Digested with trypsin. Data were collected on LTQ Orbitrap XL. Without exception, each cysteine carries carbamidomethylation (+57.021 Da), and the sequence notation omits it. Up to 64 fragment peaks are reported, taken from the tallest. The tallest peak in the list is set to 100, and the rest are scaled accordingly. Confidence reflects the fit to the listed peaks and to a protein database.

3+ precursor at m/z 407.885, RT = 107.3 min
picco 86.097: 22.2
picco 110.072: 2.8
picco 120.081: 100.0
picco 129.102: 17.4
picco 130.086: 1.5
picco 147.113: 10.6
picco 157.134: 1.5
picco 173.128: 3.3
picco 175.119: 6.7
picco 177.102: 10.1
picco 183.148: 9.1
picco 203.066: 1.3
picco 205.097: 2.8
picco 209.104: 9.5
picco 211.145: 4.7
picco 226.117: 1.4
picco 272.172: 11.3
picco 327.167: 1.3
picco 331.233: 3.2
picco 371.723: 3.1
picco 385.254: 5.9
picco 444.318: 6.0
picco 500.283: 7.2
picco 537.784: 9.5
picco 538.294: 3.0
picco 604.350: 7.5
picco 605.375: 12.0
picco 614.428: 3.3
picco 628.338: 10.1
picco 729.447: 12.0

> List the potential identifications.
FGFNKQDLPR, 99%

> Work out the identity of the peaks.
175.12 (y1+), 272.17 (y2+), 385.25 (y3+), 500.28 (y4+), 628.34 (y5+), 537.78 (y9++), 205.10 (b2+), 177.10 (a2+), 183.15 (internal-LP-CO), 211.15 (internal-LP), 86.10 (Imm-L/I), 120.08 (Imm-F)